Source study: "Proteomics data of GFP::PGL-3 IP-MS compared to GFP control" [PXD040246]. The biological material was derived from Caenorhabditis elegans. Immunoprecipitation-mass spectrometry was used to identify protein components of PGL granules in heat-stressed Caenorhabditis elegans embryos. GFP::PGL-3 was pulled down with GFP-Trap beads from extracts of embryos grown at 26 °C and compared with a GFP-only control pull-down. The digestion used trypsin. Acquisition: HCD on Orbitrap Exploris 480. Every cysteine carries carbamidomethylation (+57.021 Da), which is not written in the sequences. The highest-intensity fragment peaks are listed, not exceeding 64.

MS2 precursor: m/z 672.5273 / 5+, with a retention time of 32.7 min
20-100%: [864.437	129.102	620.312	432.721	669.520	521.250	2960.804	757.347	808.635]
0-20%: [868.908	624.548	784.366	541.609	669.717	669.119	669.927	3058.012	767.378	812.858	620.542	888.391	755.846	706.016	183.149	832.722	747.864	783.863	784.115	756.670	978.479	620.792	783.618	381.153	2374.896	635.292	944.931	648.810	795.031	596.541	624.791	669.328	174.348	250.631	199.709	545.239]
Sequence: KVLTAAEKDNTDAHQLTYDEHNPFVVCSR
How sure: 60%
Competing matches: none
Fragment assignments: 381.153 = internal EHN | 432.721 = y7++ | 521.250 = y4 | 541.609 = b15+++ | 620.312 = y5 | 669.119 = prec-NH3^5 | 767.378 = y6 | 864.437 = y7 | 868.908 = y14++ | 978.479 = y8